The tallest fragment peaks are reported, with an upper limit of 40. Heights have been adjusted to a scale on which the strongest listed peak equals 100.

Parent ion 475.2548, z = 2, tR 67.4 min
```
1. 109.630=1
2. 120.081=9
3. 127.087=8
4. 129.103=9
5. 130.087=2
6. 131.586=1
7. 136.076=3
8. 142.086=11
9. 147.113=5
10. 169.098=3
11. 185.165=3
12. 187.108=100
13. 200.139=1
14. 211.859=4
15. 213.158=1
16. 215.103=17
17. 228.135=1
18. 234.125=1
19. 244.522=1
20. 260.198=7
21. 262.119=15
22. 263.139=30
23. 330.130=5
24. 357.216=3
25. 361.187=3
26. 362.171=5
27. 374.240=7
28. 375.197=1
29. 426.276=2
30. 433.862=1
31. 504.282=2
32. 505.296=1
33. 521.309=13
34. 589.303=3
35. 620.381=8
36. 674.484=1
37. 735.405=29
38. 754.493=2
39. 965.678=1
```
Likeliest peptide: DVDVFNLK
Reliability: very strong
Elemental formula: C43H68N10O14; Calculated mass: 948.4916 Da; Share of listed intensity explained: 76%; Bonds covered: 6 of 7; From protein: Dihydrolipoyl dehydrogenase (acoL, Q18CC1); Residues: 226-233; Residues the ladder does not order: D1-V2
Annotated peaks:
```
1. 109.630=1 (?)
2. 120.081=9 (imm. F)
3. 127.087=8 (?)
4. 129.103=9 (y1-H2O)
5. 130.087=2 (y1-NH3)
6. 131.586=1 (?)
7. 136.076=3 (?)
8. 142.086=11 (?)
9. 147.113=5 (y1)
10. 169.098=3 (?)
11. 185.165=3 (?)
12. 187.108=100 (a2)
13. 200.139=1 (internal NL-CO)
14. 211.859=4 (?)
15. 213.158=1 (?)
16. 215.103=17 (b2)
17. 228.135=1 (internal NL)
18. 234.125=1 (internal FN-CO)
19. 244.522=1 (?)
20. 260.198=7 (y2)
21. 262.119=15 (internal FN)
22. 263.139=30 (?)
23. 330.130=5 (b3)
24. 357.216=3 (y3-NH3)
25. 361.187=3 (internal VFN)
26. 362.171=5 (internal DVF)
27. 374.240=7 (y3)
28. 375.197=1 (?)
29. 426.276=2 (?)
30. 433.862=1 (?)
31. 504.282=2 (y4-NH3)
32. 505.296=1 (?)
33. 521.309=13 (y4)
34. 589.303=3 (?)
35. 620.381=8 (y5)
36. 674.484=1 (?)
37. 735.405=29 (y6)
38. 754.493=2 (?)
39. 965.678=1 (?)
```

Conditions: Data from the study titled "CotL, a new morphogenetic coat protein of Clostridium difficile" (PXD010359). Organism of origin: Clostridioides difficile 630. Conditions of this sample: strain: 630; material: spores; extract: total spore proteins, urea 8 M. Protein digestion was performed with trypsin. Spectra from Q Exactive HF, fragmentation method HCD.